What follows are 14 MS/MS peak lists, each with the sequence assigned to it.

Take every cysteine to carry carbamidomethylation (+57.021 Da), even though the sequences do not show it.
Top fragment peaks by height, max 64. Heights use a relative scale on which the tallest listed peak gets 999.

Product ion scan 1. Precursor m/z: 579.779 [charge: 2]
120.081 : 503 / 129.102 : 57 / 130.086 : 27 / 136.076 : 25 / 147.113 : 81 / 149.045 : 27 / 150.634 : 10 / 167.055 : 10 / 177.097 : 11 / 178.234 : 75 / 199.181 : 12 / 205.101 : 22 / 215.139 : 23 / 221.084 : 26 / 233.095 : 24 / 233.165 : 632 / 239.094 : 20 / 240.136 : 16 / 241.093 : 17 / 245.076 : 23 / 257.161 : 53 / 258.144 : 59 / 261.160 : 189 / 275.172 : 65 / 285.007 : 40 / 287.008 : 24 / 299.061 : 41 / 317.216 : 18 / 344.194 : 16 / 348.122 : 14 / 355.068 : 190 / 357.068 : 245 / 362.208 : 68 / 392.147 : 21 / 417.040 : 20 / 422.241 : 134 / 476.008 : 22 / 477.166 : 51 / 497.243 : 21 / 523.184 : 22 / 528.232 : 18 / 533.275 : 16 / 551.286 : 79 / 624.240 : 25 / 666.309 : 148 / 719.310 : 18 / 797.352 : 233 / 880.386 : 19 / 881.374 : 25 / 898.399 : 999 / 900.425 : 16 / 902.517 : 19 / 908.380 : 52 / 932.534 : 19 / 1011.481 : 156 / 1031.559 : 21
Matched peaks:
m/z 147.113: y1 +K
m/z 275.172: y2 +Q
m/z 422.241: y3 +F
m/z 551.286: y4 +E
m/z 666.309: y5 +D
m/z 797.352: y6 +M
m/z 898.399: y7 +T
m/z 1011.481: y8 +L
m/z 261.160: b2 +FL
m/z 362.208: b3 +T
m/z 129.102: y1-H2O
m/z 130.086: y1-NH3
m/z 257.161: y2-H2O
m/z 258.144: y2-NH3
m/z 533.275: y4-H2O
m/z 880.386: y7-H2O
m/z 881.374: y7-NH3
m/z 497.243: y8-H2O²⁺
m/z 344.194: b3-H2O
m/z 719.310: b6-H2O
m/z 233.165: a2
m/z 205.101: internal TM-CO
m/z 215.139: internal LT
m/z 233.095: internal TM
m/z 245.076: internal DE
m/z 348.122: internal TMD
m/z 392.147: internal DEF
m/z 477.166: internal TMDE
m/z 523.184: internal MDEF
m/z 120.081: imm. F
Interpretation: FLTMDEFQK
Est. probability: 99%
Calculated mass: 1157.5427 Da; Order not shown by the fragments: none

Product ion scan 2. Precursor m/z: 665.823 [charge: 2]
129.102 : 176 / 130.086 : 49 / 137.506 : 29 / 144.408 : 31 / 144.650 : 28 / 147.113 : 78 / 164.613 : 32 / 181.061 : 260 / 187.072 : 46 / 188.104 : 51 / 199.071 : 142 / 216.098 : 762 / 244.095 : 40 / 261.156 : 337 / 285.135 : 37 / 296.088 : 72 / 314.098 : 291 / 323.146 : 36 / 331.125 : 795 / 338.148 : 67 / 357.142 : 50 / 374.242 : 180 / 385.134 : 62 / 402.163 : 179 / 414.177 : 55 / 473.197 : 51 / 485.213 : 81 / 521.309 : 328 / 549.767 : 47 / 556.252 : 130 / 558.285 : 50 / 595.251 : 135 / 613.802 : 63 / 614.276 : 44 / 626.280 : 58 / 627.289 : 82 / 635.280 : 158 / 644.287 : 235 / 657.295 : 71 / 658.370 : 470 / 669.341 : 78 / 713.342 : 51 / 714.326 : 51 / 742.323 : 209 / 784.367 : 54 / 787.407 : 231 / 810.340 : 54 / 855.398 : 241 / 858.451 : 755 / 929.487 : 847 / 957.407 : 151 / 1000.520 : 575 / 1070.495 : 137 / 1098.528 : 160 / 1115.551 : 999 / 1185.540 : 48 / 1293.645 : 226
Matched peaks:
m/z 147.113: y1 +K
m/z 261.156: y2 +N
m/z 374.242: y3 +L
m/z 521.309: y4 +F
m/z 658.370: y5 +H
m/z 787.407: y6 +E
m/z 858.451: y7 +A
m/z 929.487: y8 +A
m/z 1000.520: y9 +A
m/z 1115.551: y10 +D
m/z 558.285: y10²⁺
m/z 216.098: b2 +SQ
m/z 331.125: b3 +D
m/z 402.163: b4 +A
m/z 473.197: b5 +A
m/z 810.340: b8 +AEH
m/z 957.407: b9 +F
m/z 1070.495: b10 +L
m/z 129.102: y1-H2O
m/z 130.086: y1-NH3
m/z 1098.528: y10-NH3
m/z 549.767: y10-NH3²⁺
m/z 613.802: y11-NH3²⁺
m/z 199.071: b2-NH3
m/z 314.098: b3-NH3
m/z 385.134: b4-NH3
m/z 188.104: a2
m/z 187.072: internal DA
m/z 244.095: internal QD
m/z 285.135: internal HF
m/z 338.148: internal AEH
m/z 414.177: internal EHF
m/z 485.213: internal AEHF
Interpretation: SQDAAAEHFLNK
Est. probability: 99%
Calculated mass: 1329.6313 Da; Order not shown by the fragments: S1-Q2

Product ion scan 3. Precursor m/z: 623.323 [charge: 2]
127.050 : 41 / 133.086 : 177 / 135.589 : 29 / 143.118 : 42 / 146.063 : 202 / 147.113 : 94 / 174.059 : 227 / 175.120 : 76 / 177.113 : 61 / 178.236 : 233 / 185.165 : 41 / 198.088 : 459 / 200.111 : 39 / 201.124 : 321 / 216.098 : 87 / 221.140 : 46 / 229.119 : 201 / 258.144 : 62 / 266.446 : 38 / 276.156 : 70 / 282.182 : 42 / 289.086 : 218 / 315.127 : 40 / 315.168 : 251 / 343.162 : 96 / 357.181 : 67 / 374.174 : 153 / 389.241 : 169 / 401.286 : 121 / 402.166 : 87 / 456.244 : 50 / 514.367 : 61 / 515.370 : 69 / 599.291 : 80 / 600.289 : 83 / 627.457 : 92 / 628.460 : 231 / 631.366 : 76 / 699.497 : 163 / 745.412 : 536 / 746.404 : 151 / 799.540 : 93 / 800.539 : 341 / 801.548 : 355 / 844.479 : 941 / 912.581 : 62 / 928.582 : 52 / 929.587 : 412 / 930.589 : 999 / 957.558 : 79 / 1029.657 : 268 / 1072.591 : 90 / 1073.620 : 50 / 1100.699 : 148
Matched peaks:
m/z 147.113: y1 +K
m/z 276.156: y2 +E
m/z 389.241: y3 +L
m/z 631.366: y5 +EI
m/z 745.412: y6 +N
m/z 844.479: y7 +V
m/z 957.558: y8 +I
m/z 1072.591: y9 +D
m/z 174.059: b1 +[+42.0106]-M
m/z 289.086: b2 +D
m/z 402.166: b3 +I
m/z 258.144: y2-H2O
m/z 146.063: a1
m/z 374.174: a3
m/z 343.162: internal VNE
m/z 357.181: internal NEI
m/z 456.244: internal IVNE
Interpretation: [+42.0106]-MDIVNEILEK
Est. probability: 99%
Calculated mass: 1244.6322 Da; Order not shown by the fragments: E6-I7

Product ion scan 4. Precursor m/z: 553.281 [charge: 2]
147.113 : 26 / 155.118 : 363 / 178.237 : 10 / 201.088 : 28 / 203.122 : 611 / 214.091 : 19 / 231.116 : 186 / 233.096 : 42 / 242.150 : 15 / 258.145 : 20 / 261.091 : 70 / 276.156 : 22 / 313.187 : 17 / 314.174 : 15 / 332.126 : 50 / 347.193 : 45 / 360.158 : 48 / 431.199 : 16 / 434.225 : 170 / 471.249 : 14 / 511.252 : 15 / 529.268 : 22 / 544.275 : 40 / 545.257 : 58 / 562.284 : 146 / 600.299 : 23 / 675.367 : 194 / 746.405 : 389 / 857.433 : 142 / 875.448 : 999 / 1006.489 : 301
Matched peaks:
m/z 147.113: y1 +K
m/z 276.156: y2 +E
m/z 347.193: y3 +A
m/z 434.225: y4 +S
m/z 562.284: y5 +Q
m/z 675.367: y6 +L
m/z 746.405: y7 +A
m/z 875.448: y8 +E
m/z 1006.489: y9 +M
m/z 231.116: b2 +VM
m/z 360.158: b3 +E
m/z 431.199: b4 +A
m/z 544.275: b5 +L
m/z 258.145: y2-H2O
m/z 545.257: y5-NH3
m/z 857.433: y8-H2O
m/z 203.122: a2
m/z 201.088: internal EA
m/z 233.096: internal ME-CO
m/z 242.150: internal LQ
m/z 261.091: internal ME
m/z 313.187: internal ALQ
m/z 314.174: internal EAL
m/z 332.126: internal MEA
Interpretation: VMEALQSAEK
Est. probability: 99%
Calculated mass: 1104.5485 Da; Order not shown by the fragments: none

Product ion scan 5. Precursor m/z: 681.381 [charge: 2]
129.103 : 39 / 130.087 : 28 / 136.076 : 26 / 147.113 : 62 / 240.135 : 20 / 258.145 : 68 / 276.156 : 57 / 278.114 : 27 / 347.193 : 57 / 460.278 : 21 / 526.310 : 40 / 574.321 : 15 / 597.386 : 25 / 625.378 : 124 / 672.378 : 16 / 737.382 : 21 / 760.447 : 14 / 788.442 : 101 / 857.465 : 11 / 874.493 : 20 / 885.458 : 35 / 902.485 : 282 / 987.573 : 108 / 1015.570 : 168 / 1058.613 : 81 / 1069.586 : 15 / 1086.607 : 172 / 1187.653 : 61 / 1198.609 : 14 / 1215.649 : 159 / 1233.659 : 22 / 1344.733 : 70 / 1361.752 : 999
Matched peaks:
m/z 147.113: y1 +K
m/z 276.156: y2 +E
m/z 347.193: y3 +A
m/z 460.278: y4 +L
m/z 574.321: y5 +N
m/z 737.382: y6 +Y
m/z 526.310: b4
m/z 625.378: b5 +V
m/z 788.442: b6 +Y
m/z 902.485: b7 +N
m/z 1015.570: b8 +L
m/z 1086.607: b9 +A
m/z 1215.649: b10 +E
m/z 129.103: y1-H2O
m/z 130.087: y1-NH3
m/z 258.145: y2-H2O
m/z 1187.653: y10-H2O
m/z 885.458: b7-NH3
m/z 1069.586: b9-NH3
m/z 597.386: a5
m/z 760.447: a6
m/z 874.493: a7
m/z 987.573: a8
m/z 1058.613: a9
m/z 672.378: precursor-H2O²⁺
m/z 1361.752: precursor
m/z 278.114: internal YN
m/z 136.076: imm. Y
Interpretation: RQLQVYNLAEK
Est. probability: 99%
Calculated mass: 1360.7463 Da; Order not shown by the fragments: R1-Q4

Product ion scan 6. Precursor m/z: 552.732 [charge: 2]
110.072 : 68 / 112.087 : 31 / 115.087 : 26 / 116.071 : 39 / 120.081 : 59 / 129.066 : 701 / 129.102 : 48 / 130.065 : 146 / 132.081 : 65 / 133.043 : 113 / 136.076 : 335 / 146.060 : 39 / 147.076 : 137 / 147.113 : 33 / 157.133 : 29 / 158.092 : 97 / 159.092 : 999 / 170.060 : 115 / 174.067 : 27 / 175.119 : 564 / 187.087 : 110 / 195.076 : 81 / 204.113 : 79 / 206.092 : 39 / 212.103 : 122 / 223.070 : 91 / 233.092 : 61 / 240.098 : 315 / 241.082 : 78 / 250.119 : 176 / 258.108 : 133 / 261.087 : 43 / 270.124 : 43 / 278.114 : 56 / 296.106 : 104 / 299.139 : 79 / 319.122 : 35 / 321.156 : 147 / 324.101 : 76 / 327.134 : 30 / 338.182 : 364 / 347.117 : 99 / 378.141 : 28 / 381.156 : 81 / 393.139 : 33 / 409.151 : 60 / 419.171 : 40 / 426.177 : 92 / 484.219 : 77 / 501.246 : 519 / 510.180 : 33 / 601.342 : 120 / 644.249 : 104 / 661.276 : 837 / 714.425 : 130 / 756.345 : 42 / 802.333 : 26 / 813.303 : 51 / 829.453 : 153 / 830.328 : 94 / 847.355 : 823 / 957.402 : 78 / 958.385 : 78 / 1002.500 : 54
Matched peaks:
m/z 175.119: y1 +R
m/z 338.182: y2 +Y
m/z 501.246: y3 +Y
m/z 661.276: y4 +C
m/z 847.355: y5 +W
m/z 258.108: b2 +EQ
m/z 158.092: y1-NH3
m/z 321.156: y2-NH3
m/z 484.219: y3-NH3
m/z 644.249: y4-NH3
m/z 830.328: y5-NH3
m/z 958.385: y6-NH3
m/z 240.098: b2-H2O
m/z 241.082: b2-NH3
m/z 426.177: b3-H2O
m/z 296.106: internal CY-CO
m/z 299.139: internal YY-CO
m/z 319.122: internal WC-CO
m/z 324.101: internal CY
m/z 327.134: internal YY
m/z 347.117: internal WC
m/z 510.180: internal WCY
m/z 112.087: imm. R-NH3
m/z 133.043: imm. C(cam)
m/z 136.076: imm. Y
m/z 159.092: imm. W
Interpretation: EQWCYYR
Est. probability: 99%
Calculated mass: 1103.4495 Da; Order not shown by the fragments: E1-Q2

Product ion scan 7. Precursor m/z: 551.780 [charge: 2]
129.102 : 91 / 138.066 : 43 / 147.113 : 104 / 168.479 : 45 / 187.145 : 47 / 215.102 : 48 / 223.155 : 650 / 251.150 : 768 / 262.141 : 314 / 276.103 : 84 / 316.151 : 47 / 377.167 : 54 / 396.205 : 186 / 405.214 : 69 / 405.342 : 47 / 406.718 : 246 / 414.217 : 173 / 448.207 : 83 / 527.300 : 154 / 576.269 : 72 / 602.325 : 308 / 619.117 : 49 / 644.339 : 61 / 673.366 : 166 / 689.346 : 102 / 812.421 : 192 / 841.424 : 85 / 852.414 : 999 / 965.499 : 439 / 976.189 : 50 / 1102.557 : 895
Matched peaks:
m/z 147.113: y1 +K
m/z 262.141: y2 +D
m/z 377.167: y3 +D
m/z 448.207: y4 +A
m/z 576.269: y5 +Q
m/z 689.346: y6 +L
m/z 852.414: y7 +Y
m/z 965.499: y8 +L
m/z 251.150: b2 +HL
m/z 414.217: b3 +Y
m/z 527.300: b4 +L
m/z 841.424: b7 +QAD
m/z 129.102: y1-H2O
m/z 396.205: b3-H2O
m/z 223.155: a2
m/z 1102.557: precursor
m/z 405.214: internal YLQ
Interpretation: HLYLQADDK
Est. probability: 99%
Calculated mass: 1101.5455 Da; Order not shown by the fragments: none

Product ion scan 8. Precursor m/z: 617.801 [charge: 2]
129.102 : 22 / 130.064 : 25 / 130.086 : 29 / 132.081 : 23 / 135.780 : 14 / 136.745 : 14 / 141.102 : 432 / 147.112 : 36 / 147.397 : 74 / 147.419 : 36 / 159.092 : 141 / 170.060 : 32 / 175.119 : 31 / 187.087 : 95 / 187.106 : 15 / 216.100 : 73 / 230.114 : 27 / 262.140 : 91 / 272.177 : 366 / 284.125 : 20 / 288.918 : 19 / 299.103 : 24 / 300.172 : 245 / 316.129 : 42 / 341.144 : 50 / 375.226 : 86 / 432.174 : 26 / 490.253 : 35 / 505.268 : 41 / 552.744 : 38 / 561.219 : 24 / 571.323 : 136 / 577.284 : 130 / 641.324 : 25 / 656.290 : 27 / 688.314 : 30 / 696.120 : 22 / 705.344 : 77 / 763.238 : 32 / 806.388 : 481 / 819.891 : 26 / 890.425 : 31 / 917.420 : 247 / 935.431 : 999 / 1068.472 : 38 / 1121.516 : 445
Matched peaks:
m/z 147.112: y1 +K
m/z 262.140: y2 +D
m/z 375.226: y3 +I
m/z 490.253: y4 +D
m/z 577.284: y5 +S
m/z 705.344: y6 +Q
m/z 806.388: y7 +T
m/z 935.431: y8 +E
m/z 1121.516: y9 +W
m/z 300.172: b2 +IW
m/z 129.102: y1-H2O
m/z 130.086: y1-NH3
m/z 688.314: y6-NH3
m/z 917.420: y8-H2O
m/z 552.744: y9-NH3²⁺
m/z 272.177: a2
m/z 216.100: internal QS
m/z 230.114: internal TQ
m/z 316.129: internal WE
m/z 432.174: internal TQSD
m/z 159.092: imm. W
Interpretation: IWETQSDIDK
Est. probability: 99%
Calculated mass: 1233.5877 Da; Order not shown by the fragments: none

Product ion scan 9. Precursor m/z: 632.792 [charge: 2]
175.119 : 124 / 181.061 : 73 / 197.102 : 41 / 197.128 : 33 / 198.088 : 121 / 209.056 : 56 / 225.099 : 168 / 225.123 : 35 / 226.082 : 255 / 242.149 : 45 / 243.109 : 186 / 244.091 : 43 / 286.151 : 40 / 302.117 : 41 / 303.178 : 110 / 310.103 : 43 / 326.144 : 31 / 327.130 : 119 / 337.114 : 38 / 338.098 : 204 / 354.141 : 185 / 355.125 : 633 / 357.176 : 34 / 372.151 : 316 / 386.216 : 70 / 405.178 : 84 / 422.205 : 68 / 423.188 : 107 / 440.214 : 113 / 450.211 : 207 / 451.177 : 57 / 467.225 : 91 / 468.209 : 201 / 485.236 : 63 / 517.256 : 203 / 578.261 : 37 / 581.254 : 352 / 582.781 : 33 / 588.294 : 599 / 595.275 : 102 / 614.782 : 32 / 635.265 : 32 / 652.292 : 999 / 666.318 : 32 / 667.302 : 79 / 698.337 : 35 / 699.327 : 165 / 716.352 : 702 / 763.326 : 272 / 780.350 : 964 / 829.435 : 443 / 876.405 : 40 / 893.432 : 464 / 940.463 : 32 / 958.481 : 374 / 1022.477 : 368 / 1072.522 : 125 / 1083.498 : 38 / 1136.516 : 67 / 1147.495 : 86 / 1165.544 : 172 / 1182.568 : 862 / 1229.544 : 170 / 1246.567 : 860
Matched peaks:
m/z 175.119: y1 +R
m/z 303.178: y2 +Q
m/z 450.211: y3 +M[+15.9949]
m/z 581.254: y4 +M
m/z 652.292: y5 +A
m/z 780.350: y6 +Q
m/z 893.432: y7 +L
m/z 1022.477: y8 +E
m/z 1136.516: y9 +N
m/z 243.109: b2 +QN
m/z 372.151: b3 +E
m/z 485.236: b4 +L
m/z 286.151: y2-NH3
m/z 386.216: y3-CH4SO
m/z 517.256: y4-CH4SO
m/z 588.294: y5-CH4SO
m/z 635.265: y5-NH3
m/z 716.352: y6-CH4SO
m/z 763.326: y6-NH3
m/z 829.435: y7-CH4SO
m/z 876.405: y7-NH3
m/z 958.481: y8-CH4SO
m/z 1072.522: y9-CH4SO
m/z 225.099: b2-H2O
m/z 226.082: b2-NH3
m/z 354.141: b3-H2O
m/z 355.125: b3-NH3
m/z 467.225: b4-H2O
m/z 468.209: b4-NH3
m/z 666.318: b6-H2O
m/z 667.302: b6-NH3
m/z 242.149: internal LQ
m/z 244.091: internal NE
m/z 357.176: internal NEL
Interpretation: QNELQAMM[+15.9949]QR
Est. probability: 98%
Calculated mass: 1263.5700 Da; Order not shown by the fragments: none

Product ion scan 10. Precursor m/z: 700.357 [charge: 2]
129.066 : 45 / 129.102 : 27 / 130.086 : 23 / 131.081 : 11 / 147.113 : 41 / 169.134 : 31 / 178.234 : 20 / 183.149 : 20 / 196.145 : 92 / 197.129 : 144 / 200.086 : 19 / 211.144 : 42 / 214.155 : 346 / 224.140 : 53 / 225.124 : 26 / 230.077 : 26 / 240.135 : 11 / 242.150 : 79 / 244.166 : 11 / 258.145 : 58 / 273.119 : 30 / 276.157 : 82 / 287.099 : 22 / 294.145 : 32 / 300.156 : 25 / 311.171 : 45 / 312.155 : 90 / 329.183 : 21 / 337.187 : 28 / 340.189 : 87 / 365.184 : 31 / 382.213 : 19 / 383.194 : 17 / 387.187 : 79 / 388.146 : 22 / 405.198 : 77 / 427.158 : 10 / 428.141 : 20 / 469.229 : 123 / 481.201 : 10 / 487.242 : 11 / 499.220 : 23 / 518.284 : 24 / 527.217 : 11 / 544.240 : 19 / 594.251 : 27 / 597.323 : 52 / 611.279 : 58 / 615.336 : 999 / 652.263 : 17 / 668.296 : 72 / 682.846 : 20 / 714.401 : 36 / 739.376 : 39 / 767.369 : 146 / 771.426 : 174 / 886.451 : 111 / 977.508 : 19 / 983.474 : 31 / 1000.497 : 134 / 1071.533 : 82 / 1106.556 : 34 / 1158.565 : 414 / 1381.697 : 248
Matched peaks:
m/z 147.113: y1 +K
m/z 276.157: y2 +E
m/z 405.198: y3 +E
m/z 518.284: y4 +L
m/z 615.336: y5 +P
m/z 714.401: y6 +V
m/z 771.426: y7 +G
m/z 886.451: y8 +D
m/z 1000.497: y9 +N
m/z 1071.533: y10 +A
m/z 1158.565: y11 +S
m/z 242.150: b2 +QI
m/z 329.183: b3 +S
m/z 129.102: y1-H2O
m/z 130.086: y1-NH3
m/z 258.145: y2-H2O
m/z 387.187: y3-H2O
m/z 597.323: y5-H2O
m/z 983.474: y9-NH3
m/z 224.140: b2-H2O
m/z 225.124: b2-NH3
m/z 311.171: b3-H2O
m/z 312.155: b3-NH3
m/z 382.213: b4-H2O
m/z 383.194: b4-NH3
m/z 611.279: b6-H2O
m/z 668.296: b7-H2O
m/z 767.369: b8-H2O
m/z 977.508: b10-H2O
m/z 1106.556: b11-H2O
m/z 214.155: a2
m/z 169.134: internal VP-CO
m/z 183.149: internal PL-CO
m/z 197.129: internal VP
m/z 211.144: internal PL
m/z 230.077: internal ND
m/z 273.119: internal SAN
m/z 287.099: internal NDG
m/z 340.189: internal PLE
m/z 388.146: internal SAND
m/z 469.229: internal PLEE
Interpretation: QISANDGVPLEEK
Est. probability: 99%
Calculated mass: 1398.6991 Da; Order not shown by the fragments: Q1-I2

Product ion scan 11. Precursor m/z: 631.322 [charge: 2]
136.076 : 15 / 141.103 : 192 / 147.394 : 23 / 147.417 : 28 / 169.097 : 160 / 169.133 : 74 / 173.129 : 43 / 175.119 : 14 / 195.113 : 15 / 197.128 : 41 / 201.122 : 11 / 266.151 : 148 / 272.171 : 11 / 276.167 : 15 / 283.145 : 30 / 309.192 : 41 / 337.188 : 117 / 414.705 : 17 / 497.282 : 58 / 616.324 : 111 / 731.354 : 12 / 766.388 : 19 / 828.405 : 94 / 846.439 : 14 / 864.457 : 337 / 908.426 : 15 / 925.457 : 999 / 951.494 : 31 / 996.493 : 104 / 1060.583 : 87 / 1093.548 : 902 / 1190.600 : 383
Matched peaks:
m/z 175.119: y1 +R
m/z 272.171: y2 +P
m/z 616.324: y6
m/z 731.354: y7 +D
m/z 828.405: y8 +P
m/z 414.705: y8²⁺
m/z 925.457: y9 +P
m/z 996.493: y10 +A
m/z 1093.548: y11 +P
m/z 1190.600: y12 +P
m/z 169.097: b2 +AP
m/z 266.151: b3 +P
m/z 337.188: b4 +A
m/z 908.426: y9-NH3
m/z 141.103: a2
m/z 309.192: a4
m/z 195.113: internal PP
Interpretation: APPAPPDAMAAPR
Est. probability: 99%
Calculated mass: 1260.6285 Da; Order not shown by the fragments: A8-A11

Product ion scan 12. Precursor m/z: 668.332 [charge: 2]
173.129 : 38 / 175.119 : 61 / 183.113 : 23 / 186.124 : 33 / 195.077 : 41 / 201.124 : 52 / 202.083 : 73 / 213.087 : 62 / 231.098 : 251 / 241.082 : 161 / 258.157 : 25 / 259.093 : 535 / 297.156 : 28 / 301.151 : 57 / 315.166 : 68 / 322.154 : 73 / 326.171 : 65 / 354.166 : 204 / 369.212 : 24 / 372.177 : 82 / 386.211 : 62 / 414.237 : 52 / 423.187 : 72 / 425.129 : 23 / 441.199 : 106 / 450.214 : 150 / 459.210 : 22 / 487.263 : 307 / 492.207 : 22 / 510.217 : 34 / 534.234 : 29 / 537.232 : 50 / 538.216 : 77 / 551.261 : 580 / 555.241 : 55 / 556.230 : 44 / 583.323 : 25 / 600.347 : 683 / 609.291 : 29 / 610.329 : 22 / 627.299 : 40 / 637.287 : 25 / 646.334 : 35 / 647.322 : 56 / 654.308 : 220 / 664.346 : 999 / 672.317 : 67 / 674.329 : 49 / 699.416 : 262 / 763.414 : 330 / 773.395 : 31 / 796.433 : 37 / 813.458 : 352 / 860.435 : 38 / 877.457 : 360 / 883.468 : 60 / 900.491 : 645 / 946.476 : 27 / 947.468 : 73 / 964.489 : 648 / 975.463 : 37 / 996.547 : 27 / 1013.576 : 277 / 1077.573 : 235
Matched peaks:
m/z 175.119: y1 +R
m/z 322.154: y2 +M[+15.9949]
m/z 450.214: y3 +Q
m/z 551.261: y4 +T
m/z 664.346: y5 +L
m/z 763.414: y6 +V
m/z 877.457: y7 +N
m/z 964.489: y8 +S
m/z 1077.573: y9 +L
m/z 259.093: b2 +EE
m/z 372.177: b3 +L
m/z 459.210: b4 +S
m/z 672.317: b6 +NV
m/z 258.157: y2-CH4SO
m/z 487.263: y4-CH4SO
m/z 534.234: y4-NH3
m/z 600.347: y5-CH4SO
m/z 646.334: y5-H2O
m/z 647.322: y5-NH3
m/z 699.416: y6-CH4SO
m/z 813.458: y7-CH4SO
m/z 860.435: y7-NH3
m/z 900.491: y8-CH4SO
m/z 946.476: y8-H2O
m/z 947.468: y8-NH3
m/z 1013.576: y9-CH4SO
m/z 241.082: b2-H2O
m/z 354.166: b3-H2O
m/z 441.199: b4-H2O
m/z 555.241: b5-H2O
m/z 556.230: b5-NH3
m/z 654.308: b6-H2O
m/z 231.098: a2
m/z 173.129: internal LS-CO
m/z 183.113: internal LS-H2O
m/z 201.124: internal LS
m/z 202.083: internal SN
m/z 297.156: internal LSN-H2O
m/z 301.151: internal SNV
m/z 315.166: internal LSN
m/z 414.237: internal LSNV
Interpretation: EELSNVLTQM[+15.9949]R
Est. probability: 99%
Calculated mass: 1334.6500 Da; Order not shown by the fragments: none

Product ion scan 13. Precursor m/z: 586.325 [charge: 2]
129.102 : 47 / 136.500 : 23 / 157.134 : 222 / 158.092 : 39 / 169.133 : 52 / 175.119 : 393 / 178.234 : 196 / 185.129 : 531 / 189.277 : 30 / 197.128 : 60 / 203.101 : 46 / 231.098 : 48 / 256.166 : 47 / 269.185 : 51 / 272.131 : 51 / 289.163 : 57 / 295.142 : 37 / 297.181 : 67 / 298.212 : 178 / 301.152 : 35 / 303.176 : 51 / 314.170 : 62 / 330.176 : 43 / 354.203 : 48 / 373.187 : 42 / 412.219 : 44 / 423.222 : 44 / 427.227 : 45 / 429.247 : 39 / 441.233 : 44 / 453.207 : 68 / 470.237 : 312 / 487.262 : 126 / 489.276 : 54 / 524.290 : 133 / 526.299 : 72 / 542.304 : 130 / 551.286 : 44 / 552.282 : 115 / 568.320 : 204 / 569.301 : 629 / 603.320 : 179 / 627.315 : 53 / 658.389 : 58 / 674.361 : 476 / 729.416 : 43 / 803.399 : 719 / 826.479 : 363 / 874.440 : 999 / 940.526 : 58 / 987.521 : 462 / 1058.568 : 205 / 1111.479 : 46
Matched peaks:
m/z 175.119: y1 +R
m/z 303.176: y3 +GA
m/z 489.276: y5 +SV
m/z 603.320: y6 +N
m/z 674.361: y7 +A
m/z 803.399: y8 +E
m/z 874.440: y9 +A
m/z 987.521: y10 +L
m/z 1058.568: y11 +A
m/z 185.129: b2 +IA
m/z 298.212: b3 +L
m/z 158.092: y1-NH3
m/z 157.134: a2
m/z 256.166: internal ALA
m/z 301.152: internal NSV
m/z 314.170: internal LAE
Interpretation: IALAEANSVGAR
Est. probability: 99%
Calculated mass: 1170.6357 Da; Order not shown by the fragments: S8-V9, G10-A11

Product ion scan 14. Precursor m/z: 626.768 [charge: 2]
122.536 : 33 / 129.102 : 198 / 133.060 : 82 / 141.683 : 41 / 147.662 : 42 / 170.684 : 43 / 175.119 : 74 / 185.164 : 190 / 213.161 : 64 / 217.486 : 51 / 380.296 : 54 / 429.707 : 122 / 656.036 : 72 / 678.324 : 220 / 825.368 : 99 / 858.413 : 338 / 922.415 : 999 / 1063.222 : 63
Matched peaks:
m/z 175.119: y1 +R
m/z 678.324: y5
m/z 825.368: y6 +M[+15.9949]
m/z 922.415: y7 +P
m/z 858.413: y7-CH4SO
Interpretation: ESNPM[+15.9949]ETLCR
Est. probability: 90%
Calculated mass: 1251.5224 Da; Order not shown by the fragments: E1-N3, E6-C9

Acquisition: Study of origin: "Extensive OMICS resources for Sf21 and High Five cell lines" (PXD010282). Species in the dataset: Spodoptera frugiperda and Trichoplusia ni. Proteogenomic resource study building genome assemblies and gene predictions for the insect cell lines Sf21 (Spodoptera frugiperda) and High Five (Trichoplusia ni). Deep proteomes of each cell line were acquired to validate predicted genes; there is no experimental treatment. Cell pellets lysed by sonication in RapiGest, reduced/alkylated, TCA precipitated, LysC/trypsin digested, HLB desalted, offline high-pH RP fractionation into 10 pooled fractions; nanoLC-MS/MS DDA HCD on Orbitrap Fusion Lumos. Protein cleavage by trypsin. Peaks come from MaxQuant's processed lists, in which most multiply charged fragments are given as 1+.